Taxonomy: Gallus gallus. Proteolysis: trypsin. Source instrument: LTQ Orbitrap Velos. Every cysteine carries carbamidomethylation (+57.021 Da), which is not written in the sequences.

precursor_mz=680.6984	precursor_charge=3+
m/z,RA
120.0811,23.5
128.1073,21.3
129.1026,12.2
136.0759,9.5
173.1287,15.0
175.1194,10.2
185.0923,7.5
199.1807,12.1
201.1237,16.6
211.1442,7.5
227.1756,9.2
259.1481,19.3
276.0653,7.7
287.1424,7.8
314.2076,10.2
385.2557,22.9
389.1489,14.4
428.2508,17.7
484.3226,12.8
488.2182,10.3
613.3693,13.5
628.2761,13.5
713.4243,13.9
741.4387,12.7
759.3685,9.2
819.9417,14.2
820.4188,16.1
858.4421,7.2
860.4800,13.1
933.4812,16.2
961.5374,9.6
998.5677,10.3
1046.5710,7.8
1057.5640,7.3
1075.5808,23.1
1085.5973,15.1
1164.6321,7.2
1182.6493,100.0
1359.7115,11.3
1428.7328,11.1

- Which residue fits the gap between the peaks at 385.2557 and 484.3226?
  The difference is 99.0669, which corresponds to valine (V), residue mass 99.0684.

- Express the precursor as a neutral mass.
  Evaluating 3 × (m/z − 1.00728) gives 2039.073 Da.

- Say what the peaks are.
  1182.6493 y11, 385.2557 y3, 201.1237 internal LS, 1085.5973 y10, 173.1287 internal LS-CO, 389.1489 b3, 613.3693 y5, 484.3226 y4, 998.5677 y9, 488.2182 b4, 175.1194 y1, 759.3685 b7, 276.0653 b2, 185.0923 internal PS, 211.1442 internal PL, 1164.6321 y11-H2O, 858.4421 b8

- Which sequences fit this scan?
  CDIVLSAVPSGSLQEVPLR [very high]

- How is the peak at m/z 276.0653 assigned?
  Ion b2 is the peak at m/z 276.0653: the first 2 residues (CD), charge 1+.

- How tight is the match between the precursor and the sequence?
  We calculate m/z 680.6980, so the error is +0.6 ppm.

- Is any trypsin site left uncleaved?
  The peptide contains none.

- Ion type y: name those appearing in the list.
  y1, y3, y4, y5, y9, y10 and y11.